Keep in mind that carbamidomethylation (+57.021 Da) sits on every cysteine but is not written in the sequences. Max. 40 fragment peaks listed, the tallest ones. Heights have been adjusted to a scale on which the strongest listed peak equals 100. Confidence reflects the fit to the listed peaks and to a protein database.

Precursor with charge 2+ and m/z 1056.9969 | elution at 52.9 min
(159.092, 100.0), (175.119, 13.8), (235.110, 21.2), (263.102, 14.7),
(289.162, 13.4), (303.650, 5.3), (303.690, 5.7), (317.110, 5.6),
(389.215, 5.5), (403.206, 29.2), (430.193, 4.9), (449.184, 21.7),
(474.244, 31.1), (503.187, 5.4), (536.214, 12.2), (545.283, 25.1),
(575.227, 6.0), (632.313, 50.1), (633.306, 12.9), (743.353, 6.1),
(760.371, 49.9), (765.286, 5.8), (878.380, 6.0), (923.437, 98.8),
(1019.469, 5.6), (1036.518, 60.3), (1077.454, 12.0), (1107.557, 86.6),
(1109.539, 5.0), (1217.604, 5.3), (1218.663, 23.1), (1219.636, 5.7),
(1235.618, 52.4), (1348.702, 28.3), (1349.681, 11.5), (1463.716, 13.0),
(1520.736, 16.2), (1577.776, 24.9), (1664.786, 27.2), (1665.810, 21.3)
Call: DFWSGGDLQALYQSAANNR
Certainty: near certain
Modifications: none
Formula: C92H133N27O31
Theoretical neutral mass: 2111.9661 Da
Mass error: +6.2 ppm
Intensity explained: 88%
Bond coverage: 17 of 18
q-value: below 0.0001
Measured neutral mass: 2111.979 Da
Fragment annotation: 175.119 y1, 289.162 y2, 403.206 y3, 474.244 y4, 545.283 y5, 632.313 y6, 760.371 y7, 923.437 y8, 1036.518 y9, 1107.557 y10, 1235.618 y11, 1348.702 y12, 1463.716 y13, 1520.736 y14, 1577.776 y15, 1664.786 y16, 263.102 b2, 449.184 b3, 536.214 b4, 765.286 b7, 878.380 b8, 1077.454 b10, 743.353 y7-NH3, 1217.604 y11-H2O, 575.227 b5-H2O, 235.110 a2, 317.110 SGGD internal, 159.092 imm W

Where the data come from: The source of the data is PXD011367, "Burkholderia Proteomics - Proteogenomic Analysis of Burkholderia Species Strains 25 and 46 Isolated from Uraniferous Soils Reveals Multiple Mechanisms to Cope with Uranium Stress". Sample species: Burkholderia sp. H5.7(2011). Two Burkholderia strains isolated from uranium-contaminated soil were grown in microcosms with or without uranyl nitrate to study how they cope with uranium stress. Cell proteomes from treated and untreated cultures at day 1, the time of maximum uranium depletion, were compared by label-free shotgun proteomics alongside genome sequencing. Recorded for this sample: strain: SRS-46; genome: SAMN08567954; material: cells; treatment: untreated (no uranium); dose: 0 µM uranium; time: 1 day; medium: 4 M medium with 0.04% yeast extract. The proteins were cleaved with trypsin. MS instrument: Q Exactive.